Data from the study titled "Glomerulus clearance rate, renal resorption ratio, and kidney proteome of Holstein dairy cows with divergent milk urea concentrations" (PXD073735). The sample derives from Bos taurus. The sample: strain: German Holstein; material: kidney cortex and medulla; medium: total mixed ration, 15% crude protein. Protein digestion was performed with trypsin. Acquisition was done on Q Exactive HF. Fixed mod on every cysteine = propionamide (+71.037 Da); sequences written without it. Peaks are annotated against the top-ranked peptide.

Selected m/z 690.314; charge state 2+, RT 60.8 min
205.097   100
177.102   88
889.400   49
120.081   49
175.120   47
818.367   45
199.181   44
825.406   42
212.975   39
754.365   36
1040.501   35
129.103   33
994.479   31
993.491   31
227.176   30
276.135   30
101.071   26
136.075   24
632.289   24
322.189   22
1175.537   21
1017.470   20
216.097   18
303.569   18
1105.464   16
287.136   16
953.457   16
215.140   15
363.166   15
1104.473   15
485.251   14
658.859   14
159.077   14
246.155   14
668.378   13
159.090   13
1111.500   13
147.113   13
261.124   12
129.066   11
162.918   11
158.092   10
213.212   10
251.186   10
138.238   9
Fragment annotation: y_1 +R (175.120), y_2 +F (322.189), y_3 +Y (485.251), y_4 +M(+15.99) (632.289), y_5 +W (818.367), y_6 +A (889.400), y_7 +Q (1017.470), y_9 +AS (1175.537), b_2 +GF (205.097), b_3 +A (276.135), b_4 +S (363.166), y_1-NH3 (158.092), y_5-CH4SO (754.365), y_6-CH4SO (825.406), y_8-CH4SO (1040.501), a_2 (177.102), internal-AS (159.077), internal-SQ (216.097), internal-ASQ (287.136), Imm-Q (101.071), Imm-F (120.081), Imm-Y (136.075), Imm-W (159.090)
Plausible peptides:
  GFASQAWM(+15.99)YFR	confident
Theoretical neutral mass: 1378.6128 Da
Backbone bonds with an ion: 9 of 10
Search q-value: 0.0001
Source protein: Receptor for retinol uptake STRA6 (STRA6, Q0V8E7)
Residues: 271-281
Species: Bos taurus
Precursor neutral mass: 1378.613 Da